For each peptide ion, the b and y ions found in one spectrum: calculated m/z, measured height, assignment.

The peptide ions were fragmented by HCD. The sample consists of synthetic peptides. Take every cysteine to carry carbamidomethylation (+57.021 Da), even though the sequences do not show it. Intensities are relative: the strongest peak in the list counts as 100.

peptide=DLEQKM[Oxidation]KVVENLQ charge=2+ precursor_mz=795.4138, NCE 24
    [147.076,33] (y1)
    [229.118,22] (b2)
    [260.160,33] (y2)
    [358.161,11] (b3)
    [374.203,11] (y3)
    [503.246,22] (y4)
    [616.837,22] (y10++)
    [665.837,22] (b11++)
    [681.358,11] (y11++)
    [722.379,100] (b12++)
    [737.900,22] (y12++)
    [988.513,11] (b8)
    [1087.582,22] (b9)
    [1216.624,11] (b10)

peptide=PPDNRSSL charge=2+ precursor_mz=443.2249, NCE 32
    [132.102,3] (y1)
    [219.134,2] (y2)
    [310.140,2] (b3)
    [377.678,2] (b7++)
    [394.698,38] (y7++)
    [576.310,34] (y5)
    [691.337,23] (y6)
    [788.390,100] (y7)

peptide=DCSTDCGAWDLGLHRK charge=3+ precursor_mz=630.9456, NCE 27
    [147.113,4] (y1)
    [276.065,31] (b2)
    [303.214,3] (y2)
    [362.235,4] (y6++)
    [363.097,3] (b3)
    [419.748,1] (y7++)
    [440.273,5] (y3)
    [512.788,3] (y8++)
    [548.307,3] (y9++)
    [553.357,2] (y4)
    [576.817,12] (y10++)
    [610.378,9] (y5)
    [656.833,28] (y11++)
    [714.346,27] (y12++)
    [723.462,11] (y6)
    [764.870,34] (y13++)
    [808.386,100] (y14++)
    [838.489,7] (y7)
    [1024.569,4] (y8)
    [1152.627,2] (y10)

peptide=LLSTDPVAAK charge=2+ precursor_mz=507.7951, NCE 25
    [227.175,35] (b2)
    [289.187,2] (y3)
    [314.207,4] (b3)
    [394.711,2] (y8++)
    [451.253,2] (y9++)
    [485.308,14] (y5)
    [600.335,5] (y6)
    [701.383,9] (y7)
    [788.415,100] (y8)
    [901.499,8] (y9)

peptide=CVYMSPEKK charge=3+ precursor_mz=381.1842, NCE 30
    [147.113,29] (y1)
    [251.155,27] (y4++)
    [260.106,76] (b2)
    [275.208,62] (y2)
    [294.671,12] (y5++)
    [360.191,7] (y6++)
    [404.250,14] (y3)
    [423.170,98] (b3)
    [441.723,10] (y7++)
    [501.303,85] (y4)
    [554.210,3] (b4)
    [588.335,100] (y5)
    [719.376,39] (y6)
    [882.439,4] (y7)

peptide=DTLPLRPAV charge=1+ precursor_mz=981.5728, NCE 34
    [217.082,4] (b2)
    [286.176,21] (y3)
    [330.166,5] (b3)
    [427.219,8] (b4)
    [442.277,6] (y4)
    [540.303,1] (b5)
    [652.414,14] (y6)
    [696.404,38] (b6)
    [765.498,6] (y7)
    [864.494,4] (b8)
    [866.546,100] (y8)

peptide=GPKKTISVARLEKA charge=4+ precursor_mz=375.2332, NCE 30
    [155.081,18] (b2)
    [206.139,3] (b4++)
    [218.150,16] (y2)
    [256.663,14] (b5++)
    [283.176,16] (b3)
    [313.205,10] (b6++)
    [344.211,16] (y6++)
    [356.721,11] (b7++)
    [393.745,20] (y7++)
    [411.271,27] (b4)
    [427.594,8] (b12+++)
    [437.261,100] (y8++)
    [448.617,7] (y12+++)
    [493.803,15] (y9++)
    [512.319,18] (b5)
    [544.327,4] (y10++)
    [608.375,6] (y11++)
    [616.378,10] (y5)
    [640.888,5] (b12++)
    [687.415,34] (y6)
    [712.435,3] (b7)
    [786.483,7] (y7)
    [873.515,17] (y8)

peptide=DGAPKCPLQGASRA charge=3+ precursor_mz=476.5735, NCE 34
    [173.056,71] (b2)
    [244.093,21] (b3)
    [246.156,2] (y2)
    [315.139,5] (b6++)
    [333.188,11] (y3)
    [363.666,2] (b7++)
    [400.225,3] (y8++)
    [404.225,7] (y4)
    [461.247,100] (y5)
    [469.241,5] (b5)
    [480.240,7] (y9++)
    [484.237,2] (b9++)
    [544.287,10] (y10++)
    [589.305,84] (y6)
    [592.814,29] (y11++)
    [628.332,2] (y12++)
    [629.271,58] (b6)
    [702.389,5] (y7)
    [726.324,2] (b7)
    [799.442,42] (y8)
    [839.408,4] (b8)
    [959.473,23] (y9)
    [1087.568,2] (y10)

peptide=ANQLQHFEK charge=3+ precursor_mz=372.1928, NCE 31
    [147.113,91] (y1)
    [186.087,44] (b2)
    [212.116,1] (y3++)
    [276.155,34] (y2)
    [280.645,14] (y4++)
    [314.146,9] (b3)
    [344.674,19] (y5++)
    [401.216,24] (y6++)
    [423.224,87] (y3)
    [465.246,5] (y7++)
    [522.267,14] (y8++)
    [560.283,100] (y4)
    [688.341,45] (y5)
    [801.425,39] (y6)

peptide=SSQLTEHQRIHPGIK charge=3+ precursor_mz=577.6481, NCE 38
    [147.113,24] (y1)
    [175.071,18] (b2)
    [260.197,10] (y2)
    [303.130,7] (b3)
    [317.218,14] (y3)
    [410.761,1] (y7++)
    [414.271,100] (y4)
    [416.214,3] (b4)
    [474.791,5] (y8++)
    [534.265,2] (b9++)
    [543.320,16] (y9++)
    [551.330,4] (y5)
    [590.807,2] (b10++)
    [607.841,8] (y10++)
    [658.365,37] (y11++)
    [664.414,1] (y6)
    [714.907,30] (y12++)
    [778.936,6] (y13++)
    [820.515,4] (y7)
    [822.452,1] (y14++)
    [948.574,6] (y8)
    [1085.633,3] (y9)
    [1180.607,1] (b10)
    [1315.723,1] (y11)

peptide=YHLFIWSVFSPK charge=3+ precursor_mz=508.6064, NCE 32
    [147.113,8] (y1)
    [239.637,2] (y4++)
    [244.166,74] (y2)
    [289.171,1] (y5++)
    [301.130,55] (b2)
    [331.198,35] (y3)
    [414.214,63] (b3)
    [425.727,2] (y7++)
    [430.726,3] (b6++)
    [478.266,56] (y4)
    [482.269,2] (y8++)
    [561.282,57] (b4)
    [577.334,34] (y5)
    [664.366,100] (y6)
    [674.366,51] (b5)
    [850.446,17] (y7)
    [860.445,5] (b6)
    [947.477,6] (b7)
    [963.530,6] (y8)
    [1046.546,1] (b8)

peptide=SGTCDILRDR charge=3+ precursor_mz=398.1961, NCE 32
    [145.061,20] (b2)
    [175.119,53] (y1)
    [246.108,2] (b3)
    [280.169,8] (y4++)
    [290.146,8] (y2)
    [336.711,78] (y5++)
    [394.225,37] (y6++)
    [474.240,100] (y7++)
    [524.764,63] (y8++)
    [553.275,73] (y9++)

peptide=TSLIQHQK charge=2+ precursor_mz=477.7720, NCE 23
    [147.113,100] (y1)
    [189.087,36] (b2)
    [275.171,22] (y2)
    [302.171,22] (b3)
    [327.190,3] (y5++)
    [383.732,86] (y6++)
    [412.230,22] (y3)
    [415.255,8] (b4)
    [427.248,42] (y7++)
    [540.289,50] (y4)
    [653.373,61] (y5)
    [680.373,19] (b6)
    [766.457,58] (y6)
    [808.431,14] (b7)